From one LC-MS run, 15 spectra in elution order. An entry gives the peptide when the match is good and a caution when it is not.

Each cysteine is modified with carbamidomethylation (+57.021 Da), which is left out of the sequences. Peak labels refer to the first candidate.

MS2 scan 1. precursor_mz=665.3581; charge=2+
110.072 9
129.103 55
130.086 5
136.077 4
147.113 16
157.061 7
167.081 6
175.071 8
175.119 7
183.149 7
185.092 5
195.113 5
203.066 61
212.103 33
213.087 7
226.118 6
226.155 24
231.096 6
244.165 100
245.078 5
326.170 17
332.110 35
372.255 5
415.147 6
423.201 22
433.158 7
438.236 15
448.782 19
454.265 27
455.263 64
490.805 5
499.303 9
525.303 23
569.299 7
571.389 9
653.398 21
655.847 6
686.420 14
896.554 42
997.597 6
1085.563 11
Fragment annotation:
  147.113 y1 +K
  244.165 y2 +P
  372.255 y3 +K
  571.389 y5 +KA
  686.420 y6 +D
  896.554 y8 +PL
  448.782 y8++
  997.597 y9 +T
  499.303 y9++
  203.066 b2 +SD
  332.110 b3 +E
  433.158 b4 +T
  1085.563 b10
  129.103 y1-H2O
  130.086 y1-NH3
  226.155 y2-H2O
  415.147 b4-H2O
  175.071 a2
  655.847 p-H2O++
  213.087 int. ET-H2O
  231.096 int. ET
  245.078 int. DE
  326.170 int. PLD
  454.265 int. PLDK
  525.303 int. PLDKA
  653.398 int. PLDKAK
Sequence: SDETPLDKAKPK as its M+1 isotope, probability 0.99
Explained intensity: 73% | Backbone bonds with an ion: 8 of 11 | Protein: Protein kinase domain-containing protein (DPMN_108067, A0A9D4K8C6) | Organism: Dreissena polymorpha

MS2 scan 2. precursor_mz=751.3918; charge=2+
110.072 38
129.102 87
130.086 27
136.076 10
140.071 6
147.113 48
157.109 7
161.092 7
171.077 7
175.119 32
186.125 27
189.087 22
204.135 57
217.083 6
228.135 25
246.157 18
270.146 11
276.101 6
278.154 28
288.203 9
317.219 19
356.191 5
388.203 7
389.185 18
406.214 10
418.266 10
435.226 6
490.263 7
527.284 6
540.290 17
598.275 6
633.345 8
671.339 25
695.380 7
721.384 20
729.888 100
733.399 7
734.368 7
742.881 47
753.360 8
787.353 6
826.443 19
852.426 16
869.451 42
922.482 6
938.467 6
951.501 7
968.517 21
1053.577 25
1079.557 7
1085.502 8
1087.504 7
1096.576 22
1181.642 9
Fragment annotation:
  147.113 y1 +K
  278.154 y2 +M
  406.214 y3 +Q
  633.345 y5 +VQ
  540.290 b4
  869.451 b7 +SIE
  435.226 b7++
  968.517 b8 +V
  1096.576 b9 +Q
  129.102 y1-H2O
  130.086 y1-NH3
  388.203 y3-H2O
  389.185 y3-NH3
  852.426 b7-NH3
  1079.557 b9-NH3
  742.881 p-NH3++
  356.191 int. VQQ
Sequence: RK[Carbamyl]PDSIEVQQMK, probability 0.85
Explained intensity: 41% | Backbone bonds with an ion: 6 of 11 | Protein: FERM domain-containing protein (DPMN_055454, A0A9D4CQT9) | Organism: Dreissena polymorpha

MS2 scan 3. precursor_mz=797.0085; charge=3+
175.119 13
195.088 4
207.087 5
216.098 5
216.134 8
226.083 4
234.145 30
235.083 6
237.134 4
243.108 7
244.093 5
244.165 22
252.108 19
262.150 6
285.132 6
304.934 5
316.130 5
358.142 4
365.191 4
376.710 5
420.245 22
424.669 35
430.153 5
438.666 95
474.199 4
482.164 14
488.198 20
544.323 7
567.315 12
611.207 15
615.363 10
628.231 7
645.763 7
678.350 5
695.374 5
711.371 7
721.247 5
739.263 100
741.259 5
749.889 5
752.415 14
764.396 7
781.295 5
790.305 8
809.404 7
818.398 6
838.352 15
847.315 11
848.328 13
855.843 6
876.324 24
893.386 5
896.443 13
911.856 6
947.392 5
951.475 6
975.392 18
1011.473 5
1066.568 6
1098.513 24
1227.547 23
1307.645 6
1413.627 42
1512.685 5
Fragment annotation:
  234.145 y2 +SK
  420.245 y4 +SV
  567.315 y5 +F
  695.374 y6 +Q
  809.404 y7 +N
  896.443 y8 +S
  1011.473 y9 +D
  1098.513 y10 +S
  1227.547 y11 +E
  1413.627 y12 +W
  1512.685 y13 +V
  252.108 b2 +HN
  482.164 b4 +DD
  611.207 b5 +E
  739.263 b6 +Q
  876.324 b7 +H
  438.666 b7++
  975.392 b8 +V
  488.198 b8++
  645.763 b10++ +WE
  790.305 b13++ +SDS
  847.315 b14++ +N
  216.134 y2-H2O
  678.350 y6-NH3
  235.083 b2-NH3
  721.247 b6-H2O
  430.153 b7-NH3++
  781.295 b13-H2O++
  848.328 a7
  947.392 a8
  237.134 int. HV
  243.108 int. NQ
  316.130 int. WE
  365.191 int. QHV
Sequence: HNDDEQHVWESDSNQFSVSK as its M+1 isotope, probability 0.99
Explained intensity: 71% | Backbone bonds with an ion: 15 of 19 | Protein: Histidine kinase/HSP90-like ATPase domain-containing protein (DPMN_005153, A0A9D4MS56) | Organism: Dreissena polymorpha

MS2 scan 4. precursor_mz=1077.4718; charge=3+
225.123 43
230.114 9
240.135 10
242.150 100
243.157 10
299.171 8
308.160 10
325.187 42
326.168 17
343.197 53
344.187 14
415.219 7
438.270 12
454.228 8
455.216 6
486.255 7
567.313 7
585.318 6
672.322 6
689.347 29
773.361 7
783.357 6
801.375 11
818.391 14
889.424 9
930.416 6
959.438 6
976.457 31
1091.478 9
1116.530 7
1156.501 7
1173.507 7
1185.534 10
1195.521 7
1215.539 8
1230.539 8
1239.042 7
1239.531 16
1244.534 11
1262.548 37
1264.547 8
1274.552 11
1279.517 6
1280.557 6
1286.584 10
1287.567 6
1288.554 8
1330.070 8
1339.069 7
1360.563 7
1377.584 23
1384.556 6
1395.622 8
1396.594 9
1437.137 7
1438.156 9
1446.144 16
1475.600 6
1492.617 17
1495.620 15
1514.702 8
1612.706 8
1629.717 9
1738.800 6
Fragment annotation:
  689.347 y6
  818.391 y7 +E
  889.424 y8 +A
  976.457 y9 +S
  1091.478 y10 +D
  1262.548 y12 +GN
  1377.584 y13 +D
  242.150 b2 +LQ
  343.197 b3 +T
  585.318 b5 +LE
  1738.800 b15
  672.322 y6-NH3
  959.438 y9-NH3
  1244.534 y12-H2O
  1195.521 y22-H3PO4++
  1239.042 y23-H3PO4++
  1279.517 y23-NH3++
  1274.552 y24-H3PO4++
  1339.069 y25-H3PO4++
  1395.622 y26-H3PO4++
  1446.144 y27-H3PO4++
  225.123 b2-NH3
  325.187 b3-H2O
  326.168 b3-NH3
  438.270 b4-H2O
  567.313 b5-H2O
  1286.584 b24-H3PO4++
  230.114 int. QT
  415.219 int. TLEA
  486.255 int. EKVE
Sequence: LQTLEASTENRNS[Phospho]TIDDGNDSAEKVEENA, probability 0.50 / LQTLEAST[Phospho]ENRNSTIDDGNDSAEKVEENA, probability 0.25 / LQTLEASTENRNST[Phospho]IDDGNDSAEKVEENA, probability 0.10 / LQTLEAS[Phospho]TENRNSTIDDGNDSAEKVEENA, probability 0.05
The fragments leave the site open.
Protein: Coronin (DPMN_178952, A0A9D4EDQ1) | Organism: Dreissena polymorpha

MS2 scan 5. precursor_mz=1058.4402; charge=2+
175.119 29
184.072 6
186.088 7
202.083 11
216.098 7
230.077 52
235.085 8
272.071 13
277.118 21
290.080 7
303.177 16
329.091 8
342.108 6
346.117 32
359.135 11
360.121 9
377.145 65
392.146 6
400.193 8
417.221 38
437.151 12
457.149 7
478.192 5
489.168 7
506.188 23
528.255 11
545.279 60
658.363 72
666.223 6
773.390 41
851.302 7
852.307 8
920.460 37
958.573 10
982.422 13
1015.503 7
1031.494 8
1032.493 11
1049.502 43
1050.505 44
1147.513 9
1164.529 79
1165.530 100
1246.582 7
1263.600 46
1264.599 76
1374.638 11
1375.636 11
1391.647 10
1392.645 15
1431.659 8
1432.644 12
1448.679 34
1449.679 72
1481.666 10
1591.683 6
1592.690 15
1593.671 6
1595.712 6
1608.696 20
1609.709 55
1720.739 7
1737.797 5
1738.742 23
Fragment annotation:
  175.119 y1 +R
  303.177 y2 +Q
  417.221 y3 +N
  1050.505 y8
  1165.530 y9 +D
  1264.599 y10 +V
  1392.645 y11 +Q
  1449.679 y12 +G
  1609.709 y13 +C
  1738.742 y14 +E
  230.077 b2 +ND
  377.145 b3 +F
  506.188 b4 +E
  666.223 b5 +C
  851.302 b7 +GQ
  400.193 y3-NH3
  1032.493 y8-H2O
  1147.513 y9-H2O
  1246.582 y10-H2O
  1374.638 y11-H2O
  1375.636 y11-NH3
  1431.659 y12-H2O
  1432.644 y12-NH3
  1591.683 y13-H2O
  1592.690 y13-NH3
  1720.739 y14-H2O
  359.135 b3-H2O
  360.121 b3-NH3
  489.168 b4-NH3
  202.083 a2
  478.192 a4
  186.088 int. GQ
  272.071 int. EC-H2O
  277.118 int. FE
  290.080 int. EC
  346.117 int. CGQ
  392.146 int. DFE
  437.151 int. FEC
  852.307 b7 isotope
Sequence: NDFECGQVDEFEIDNQR as its M+1 isotope, probability 0.99
Explained intensity: 61% | Backbone bonds with an ion: 11 of 16 | Protein: Uncharacterized protein (DPMN_159604, A0A9D4IQV8) | Organism: Dreissena polymorpha

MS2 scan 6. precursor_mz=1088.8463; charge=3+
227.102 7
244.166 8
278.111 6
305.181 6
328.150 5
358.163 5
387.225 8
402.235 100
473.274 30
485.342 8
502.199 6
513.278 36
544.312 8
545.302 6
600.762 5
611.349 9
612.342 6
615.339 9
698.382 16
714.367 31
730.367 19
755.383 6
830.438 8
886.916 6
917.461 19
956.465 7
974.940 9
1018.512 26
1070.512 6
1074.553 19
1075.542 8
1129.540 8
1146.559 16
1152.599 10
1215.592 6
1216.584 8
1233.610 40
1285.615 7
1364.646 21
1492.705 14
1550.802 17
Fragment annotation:
  305.181 y3 +SAK
  402.235 y4 +P
  473.274 y5 +A
  544.312 y6 +A
  615.339 y7 +A
  830.438 y9 +SQ
  917.461 y10 +S
  1018.512 y11 +T
  1146.559 y12 +Q
  1233.610 y13 +S
  1364.646 y14 +M
  1492.705 y15 +Q
  730.367 b6
  956.465 b8 +PE
  1152.599 b10 +PV
  755.383 b13++ +VEE
  1129.540 y12-NH3
  1215.592 y13-H2O
  1216.584 y13-NH3
  227.102 int. EP
  358.163 int. VEE
Sequence: SKKQEEPEPVVEEMMQMSQTSSQAAAPSAK as its M+1 isotope, probability 0.99
Explained intensity: 63% | Backbone bonds with an ion: 16 of 29 | Protein: Uncharacterized protein (DPMN_088340, A0A9D4QX75) | Organism: Dreissena polymorpha

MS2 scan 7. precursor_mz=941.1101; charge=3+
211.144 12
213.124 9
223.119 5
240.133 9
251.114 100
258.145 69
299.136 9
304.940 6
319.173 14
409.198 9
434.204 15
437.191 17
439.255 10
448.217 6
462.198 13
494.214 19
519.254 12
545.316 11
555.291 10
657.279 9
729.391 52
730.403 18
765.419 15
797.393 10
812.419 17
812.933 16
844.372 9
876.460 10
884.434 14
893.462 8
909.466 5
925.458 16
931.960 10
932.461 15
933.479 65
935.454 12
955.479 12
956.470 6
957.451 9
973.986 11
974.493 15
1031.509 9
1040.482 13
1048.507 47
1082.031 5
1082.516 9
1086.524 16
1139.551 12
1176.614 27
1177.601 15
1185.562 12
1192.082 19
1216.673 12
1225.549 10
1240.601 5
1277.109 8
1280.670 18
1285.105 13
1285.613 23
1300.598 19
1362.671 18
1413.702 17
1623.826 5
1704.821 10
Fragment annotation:
  555.291 y5
  765.419 y7 +PL
  925.458 y8 +C
  1040.482 y9 +D
  1139.551 y10 +V
  1240.601 y11 +T
  258.145 b3 +SGL
  240.133 b3-H2O
  1285.613 b12-H2O
Sequence: SGLIPSNYVEENM[Oxidation]ETVDCPLHEAAK as its M+2 isotope, probability 0.80 / SGLIPSN[Deamidated]YVEENM[Oxidation]ETVDCPLHEAAK as its M+1 isotope, probability 0.05
The extra dalton could be deamidation or an isotope peak.
Protein: Osteoclast-stimulating factor 1 (DPMN_112579, A0A9D4KGK6) | Organism: Dreissena polymorpha

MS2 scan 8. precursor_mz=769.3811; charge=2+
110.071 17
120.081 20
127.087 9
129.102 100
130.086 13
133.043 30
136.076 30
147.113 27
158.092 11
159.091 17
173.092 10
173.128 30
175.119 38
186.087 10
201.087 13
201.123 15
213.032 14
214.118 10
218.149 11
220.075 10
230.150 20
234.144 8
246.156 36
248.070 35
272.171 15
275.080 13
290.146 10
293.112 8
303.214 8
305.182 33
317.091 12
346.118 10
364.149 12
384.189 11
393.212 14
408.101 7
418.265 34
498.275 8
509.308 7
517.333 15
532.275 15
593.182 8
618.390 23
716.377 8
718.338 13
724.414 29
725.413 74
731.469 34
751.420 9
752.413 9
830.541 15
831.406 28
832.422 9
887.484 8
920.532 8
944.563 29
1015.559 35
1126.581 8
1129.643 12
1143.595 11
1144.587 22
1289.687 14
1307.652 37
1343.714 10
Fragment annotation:
  147.113 y1 +K
  218.149 y2 +A
  305.182 y3 +S
  418.265 y4 +L
  517.333 y5 +V
  618.390 y6 +T
  731.469 y7 +L
  830.541 y8 +V
  944.563 y9 +N
  1129.643 y11 +NA
  1289.687 y12 +C
  248.070 b2 +SC
  408.101 b3 +C
  593.182 b5 +NA
  129.102 y1-H2O
  130.086 y1-NH3
  201.123 y2-NH3
  220.075 a2
  346.118 int. CNA
  133.043 immonium C(cam)
Sequence: SCCNANVLTVLSAK as its M+1 isotope, probability 0.99
Explained intensity: 39% | Backbone bonds with an ion: 11 of 13 | Protein: Uncharacterized protein (DPMN_012818, A0A9D4S366) | Organism: Dreissena polymorpha

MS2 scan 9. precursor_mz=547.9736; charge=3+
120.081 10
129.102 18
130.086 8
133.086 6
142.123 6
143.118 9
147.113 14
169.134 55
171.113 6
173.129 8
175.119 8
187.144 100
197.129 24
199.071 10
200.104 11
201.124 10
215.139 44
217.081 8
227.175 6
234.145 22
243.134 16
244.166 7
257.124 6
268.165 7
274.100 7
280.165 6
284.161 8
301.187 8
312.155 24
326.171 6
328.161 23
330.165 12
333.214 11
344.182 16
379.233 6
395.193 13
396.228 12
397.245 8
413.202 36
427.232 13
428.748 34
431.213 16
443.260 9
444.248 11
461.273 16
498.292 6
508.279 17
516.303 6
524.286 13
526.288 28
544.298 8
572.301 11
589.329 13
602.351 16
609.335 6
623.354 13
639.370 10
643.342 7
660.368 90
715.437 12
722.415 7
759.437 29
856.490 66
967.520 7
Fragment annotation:
  147.113 y1 +K
  244.166 y2 +P
  301.187 y3 +G
  602.351 y6 +STL
  715.437 y7 +L
  129.102 y1-H2O
  130.086 y1-NH3
  284.161 y3-NH3
  397.245 y4-NH3
  498.292 y5-NH3
Sequence: APLASEENILSTLGPK as its M+2 isotope, probability 0.85
Explained intensity: 10% | Backbone bonds with an ion: 5 of 15 | Protein: Uncharacterized protein (DPMN_091589, A0A9D4R041) | Organism: Dreissena polymorpha

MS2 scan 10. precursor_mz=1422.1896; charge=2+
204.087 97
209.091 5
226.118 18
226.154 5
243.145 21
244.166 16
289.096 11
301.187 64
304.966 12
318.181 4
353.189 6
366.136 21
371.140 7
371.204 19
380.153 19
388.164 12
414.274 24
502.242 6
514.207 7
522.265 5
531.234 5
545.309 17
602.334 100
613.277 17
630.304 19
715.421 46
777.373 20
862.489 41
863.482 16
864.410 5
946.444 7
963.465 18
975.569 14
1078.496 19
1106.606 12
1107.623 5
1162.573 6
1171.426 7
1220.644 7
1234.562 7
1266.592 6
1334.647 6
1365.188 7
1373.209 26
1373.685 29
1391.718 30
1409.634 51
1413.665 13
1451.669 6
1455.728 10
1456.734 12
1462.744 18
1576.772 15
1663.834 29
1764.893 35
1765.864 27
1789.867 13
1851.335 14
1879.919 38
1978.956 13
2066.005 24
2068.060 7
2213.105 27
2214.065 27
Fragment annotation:
  244.166 y2 +PK
  301.187 y3 +G
  414.274 y4 +I
  545.309 y5 +M
  602.334 y6 +G
  715.421 y7 +I
  862.489 y8 +F
  975.569 y9 +L
  1106.606 y10 +M
  1220.644 y11 +N
  1391.718 y13 +GN
  1462.744 y14 +A
  1576.772 y15 +N
  1663.834 y16 +S
  1764.893 y17 +T
  1879.919 y18 +D
  1978.956 y19 +V
  2066.005 y20 +S
  2213.105 y21 +F
  243.145 b2 +NK
  371.204 b3 +Q
  531.234 b4 +C
  630.304 b5 +V
  777.373 b6 +F
  864.410 b7 +S
  963.465 b8 +V
  1078.496 b9 +D
  1266.592 b11 +TS
  1451.669 b13 +NA
  226.154 y2-H2O
  226.118 b2-NH3
  353.189 b3-H2O
  514.207 b4-NH3
  613.277 b5-NH3
  946.444 b8-NH3
  289.096 int. QC
  318.181 int. FIG
  388.164 int. QCV
Sequence: NKQCVFSVDTSNAGNNMLFIGMIGPK as its M+1 isotope, probability 0.99
Explained intensity: 64% | Backbone bonds with an ion: 22 of 25 | Protein: Uncharacterized protein (DPMN_118122, A0A9D4JN80) | Organism: Dreissena polymorpha

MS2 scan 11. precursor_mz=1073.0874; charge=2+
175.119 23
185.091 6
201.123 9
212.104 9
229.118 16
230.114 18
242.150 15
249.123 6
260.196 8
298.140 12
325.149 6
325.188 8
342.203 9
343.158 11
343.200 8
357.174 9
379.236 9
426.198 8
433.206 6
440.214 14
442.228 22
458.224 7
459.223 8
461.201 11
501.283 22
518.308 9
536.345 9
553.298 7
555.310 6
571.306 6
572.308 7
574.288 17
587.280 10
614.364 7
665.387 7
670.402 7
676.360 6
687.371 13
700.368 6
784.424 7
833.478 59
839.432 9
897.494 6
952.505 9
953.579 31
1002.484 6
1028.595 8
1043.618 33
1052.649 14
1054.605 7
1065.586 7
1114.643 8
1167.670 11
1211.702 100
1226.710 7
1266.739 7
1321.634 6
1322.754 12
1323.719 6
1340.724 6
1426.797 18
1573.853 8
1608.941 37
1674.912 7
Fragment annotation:
  260.196 y2 +LK
  536.345 y4 +YI
  665.387 y5 +E
  833.478 y7 +PA
  1043.618 y9 +PI
  1114.643 y10 +A
  1211.702 y11 +P
  1426.797 y13 +SQ
  1573.853 y14 +F
  1674.912 y15 +T
  229.118 b2 +ID
  342.203 b3 +L
  571.306 b5 +QT
  553.298 b5-H2O
  700.368 b6-H2O
  201.123 a2
  298.140 int. PAE
  325.188 int. LQT-H2O
  343.200 int. LQT
  357.174 int. DLQ
  379.236 int. PAPI
  458.224 int. DLQT
  461.201 int. PAEY
  574.288 int. PAEYI
  687.371 int. PAEYIL
  572.308 b5 isotope
Sequence: IDLQTFSQPAPIPAEYILK as its M+1 isotope, probability 0.99
Explained intensity: 50% | Backbone bonds with an ion: 12 of 18 | Protein: Non-canonical purine NTP phosphatase/PRRC1 domain-containing protein (DPMN_114781, A0A9D4QST9) | Organism: Dreissena polymorpha

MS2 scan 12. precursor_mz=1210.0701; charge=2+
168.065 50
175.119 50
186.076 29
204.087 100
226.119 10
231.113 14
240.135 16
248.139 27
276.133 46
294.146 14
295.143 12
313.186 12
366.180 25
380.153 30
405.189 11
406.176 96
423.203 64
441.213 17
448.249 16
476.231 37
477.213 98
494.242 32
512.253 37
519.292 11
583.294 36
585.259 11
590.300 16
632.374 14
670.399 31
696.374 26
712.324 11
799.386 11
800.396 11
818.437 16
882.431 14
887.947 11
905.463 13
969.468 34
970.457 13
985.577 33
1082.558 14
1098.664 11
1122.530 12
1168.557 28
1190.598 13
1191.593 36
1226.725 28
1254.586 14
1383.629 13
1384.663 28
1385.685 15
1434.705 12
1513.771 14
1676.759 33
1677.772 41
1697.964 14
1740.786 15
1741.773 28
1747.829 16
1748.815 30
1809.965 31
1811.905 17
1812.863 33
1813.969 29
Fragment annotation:
  294.146 y2 +M[Oxidation]K
  441.213 y3 +F
  512.253 y4 +A
  583.294 y5 +A
  696.374 y6 +L
  882.431 y8 +GE
  969.468 y9 +S
  1082.558 y10 +L
  1254.586 y12 +GD
  1383.629 y13 +E
  1740.786 y17
  276.133 b2 +QF
  423.203 b3 +F
  494.242 b4 +A
  519.292 y5-CH4SO
  632.374 y6-CH4SO
  818.437 y8-CH4SO
  1190.598 y12-CH4SO
  405.189 b3-H2O
  406.176 b3-NH3
  476.231 b4-H2O
  477.213 b4-NH3
  590.300 b5-NH3
  248.139 a2
  313.186 int. ALAG
  366.180 int. FFA
  1191.593 y12-CH4SO isotope
Sequence: QFFALAGNADEGDLSGELAAFM[Oxidation]K as its M+1 isotope, probability 0.95
Explained intensity: 47% | Backbone bonds with an ion: 14 of 22 | Protein: Uncharacterized protein (DPMN_118369, A0A9D4JLL8) | Organism: Dreissena polymorpha

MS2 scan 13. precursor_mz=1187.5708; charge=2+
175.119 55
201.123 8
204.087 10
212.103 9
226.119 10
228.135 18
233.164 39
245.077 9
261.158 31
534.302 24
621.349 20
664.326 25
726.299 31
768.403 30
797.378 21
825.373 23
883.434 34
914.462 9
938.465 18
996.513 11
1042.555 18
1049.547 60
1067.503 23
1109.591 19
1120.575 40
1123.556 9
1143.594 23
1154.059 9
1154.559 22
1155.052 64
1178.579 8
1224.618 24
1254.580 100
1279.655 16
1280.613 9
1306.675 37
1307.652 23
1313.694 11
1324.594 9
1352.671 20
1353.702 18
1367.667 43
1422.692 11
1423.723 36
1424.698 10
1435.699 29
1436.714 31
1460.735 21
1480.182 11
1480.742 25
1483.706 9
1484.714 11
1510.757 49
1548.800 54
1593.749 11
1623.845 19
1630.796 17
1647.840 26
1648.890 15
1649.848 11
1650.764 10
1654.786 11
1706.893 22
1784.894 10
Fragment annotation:
  175.119 y1 +R
  1254.580 y12
  1367.667 y13 +L
  1480.742 y14 +I
  228.135 b2 +[Carbamyl]-LA
Sequence: [Carbamyl]-LAMQEFMILPTGASSFTEAMR, probability 0.25

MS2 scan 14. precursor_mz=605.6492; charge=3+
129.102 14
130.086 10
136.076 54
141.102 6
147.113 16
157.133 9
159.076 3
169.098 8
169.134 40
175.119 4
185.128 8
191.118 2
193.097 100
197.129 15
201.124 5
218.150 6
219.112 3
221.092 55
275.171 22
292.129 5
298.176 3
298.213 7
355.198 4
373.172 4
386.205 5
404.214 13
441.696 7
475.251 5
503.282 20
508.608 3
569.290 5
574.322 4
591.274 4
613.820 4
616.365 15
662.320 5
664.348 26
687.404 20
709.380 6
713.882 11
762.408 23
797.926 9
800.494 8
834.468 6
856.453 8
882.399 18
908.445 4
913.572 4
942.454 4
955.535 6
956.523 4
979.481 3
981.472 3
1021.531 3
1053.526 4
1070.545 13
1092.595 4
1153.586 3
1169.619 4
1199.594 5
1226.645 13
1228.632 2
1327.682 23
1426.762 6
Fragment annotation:
  147.113 y1 +K
  218.150 y2 +A
  275.171 y3 +G
  404.214 y4 +E
  503.282 y5 +V
  616.365 y6 +I
  687.404 y7 +A
  834.468 y8 +F
  1070.545 y10 +D[Cation:Na]V
  1169.619 y11 +V
  1226.645 y12 +G
  613.820 y12++
  1327.682 y13 +T
  664.348 y13++
  1426.762 y14 +V
  713.882 y14++
  762.408 y15++ +P
  508.608 y15+++
  797.926 y16++ +A
  221.092 b2 +GY
  292.129 b3 +A
  882.399 b9
  981.472 b10 +V
  129.102 y1-H2O
  130.086 y1-NH3
  201.124 y2-NH3
  386.205 y4-H2O
  1053.526 y10-NH3
  193.097 a2
  141.102 int. AP-CO
  157.133 int. AI-CO
  159.076 int. TG
  169.098 int. AP
  169.134 int. PV-CO
  185.128 int. AI
  191.118 int. FA-CO
  197.129 int. PV
  219.112 int. FA
  298.176 int. PVT
  355.198 int. PVTG
  591.274 int. PVTGVD[Cation:Na]
  136.076 immonium Y
Sequence: GYAPVTGVDVFAIVEGAK and a sodium ion in place of a proton (+21.982 Da), position not fixed by the fragments, probability 0.90
Protein: VWFA domain-containing protein (DPMN_143807, A0A9D4JKC9) | Organism: Dreissena polymorpha

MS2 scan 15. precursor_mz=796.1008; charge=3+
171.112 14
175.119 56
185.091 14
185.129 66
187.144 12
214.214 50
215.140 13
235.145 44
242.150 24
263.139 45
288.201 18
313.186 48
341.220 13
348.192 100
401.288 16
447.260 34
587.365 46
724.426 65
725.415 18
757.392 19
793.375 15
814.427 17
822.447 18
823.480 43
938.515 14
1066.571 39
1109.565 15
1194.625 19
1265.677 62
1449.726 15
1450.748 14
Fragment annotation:
  175.119 y1 +R
  288.201 y2 +L
  401.288 y3 +L
  587.365 y4 +W
  724.426 y5 +H
  1066.571 y8 +NEV
  1194.625 y9 +Q
  1265.677 y10 +A
  185.129 b2 +AL
  348.192 b3 +Y
  447.260 b4 +V
  187.144 int. LT-CO
  215.140 int. LT
  235.145 int. YV-CO
  242.150 int. LQ
  263.139 int. YV
  313.186 int. LQA
  341.220 int. VLQ
Sequence: ALYVLQALTM[Oxidation]AQNEVHWLLR as its M+1 isotope, probability 0.99
Explained intensity: 73% | Backbone bonds with an ion: 11 of 19 | Protein: Nck-associated protein 1 (DPMN_007431, A0A9D4MXC6) | Organism: Dreissena polymorpha

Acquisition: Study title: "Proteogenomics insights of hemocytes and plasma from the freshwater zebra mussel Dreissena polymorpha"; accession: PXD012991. The specimen is from Dreissena polymorpha. The enzyme used for digestion was trypsin. Analysis was carried out on Q Exactive.